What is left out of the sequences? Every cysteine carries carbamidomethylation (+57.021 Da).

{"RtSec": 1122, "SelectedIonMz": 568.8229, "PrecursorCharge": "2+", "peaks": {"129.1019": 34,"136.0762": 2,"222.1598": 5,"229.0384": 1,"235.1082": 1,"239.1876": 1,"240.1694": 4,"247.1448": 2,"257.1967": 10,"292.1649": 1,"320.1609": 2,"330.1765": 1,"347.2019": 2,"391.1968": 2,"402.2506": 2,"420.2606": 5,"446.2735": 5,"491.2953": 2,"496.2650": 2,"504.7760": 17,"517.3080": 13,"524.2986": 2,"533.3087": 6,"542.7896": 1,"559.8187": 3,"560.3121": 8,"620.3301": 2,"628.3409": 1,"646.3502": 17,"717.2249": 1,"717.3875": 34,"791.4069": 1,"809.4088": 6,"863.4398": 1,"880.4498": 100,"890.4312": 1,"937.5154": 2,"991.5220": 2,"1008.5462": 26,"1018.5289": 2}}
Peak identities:
immonium Y	136.0762
internal YA	235.1082
b2-H2O	239.1876
b2-NH3	240.1694
b2	257.1967
internal KY	292.1649
y3-NH3	330.1765
y3	347.2019
b3-H2O	402.2506
b3	420.2606
y4	446.2735
b4	491.2953
y9-NH3 2+	496.2650
y9 2+	504.7760
y5	517.3080
b9 2+	524.2986
precursor-H2O 2+	559.8187
precursor-NH3 2+	560.3121
y6-H2O	628.3409
y6	646.3502
y7	717.3875
y8	880.4498
y9-NH3	991.5220
y9	1008.5462
Potential peptides:
1. KKYAEAVTRA 0.99
Theoretical neutral mass: 1135.6350 Da | Explained intensity: 79% | Source protein: Phosphoglycerate kinase 1 (PGK1, P00558)

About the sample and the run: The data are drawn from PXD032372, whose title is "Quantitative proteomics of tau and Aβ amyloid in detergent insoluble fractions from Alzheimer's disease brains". The sample comes from Homo sapiens. Recorded for this sample: material: frontal cortex; clinical group: Alzheimer's disease. Enzyme: Lys-N. Spectra were recorded on Orbitrap Eclipse using HCD fragmentation.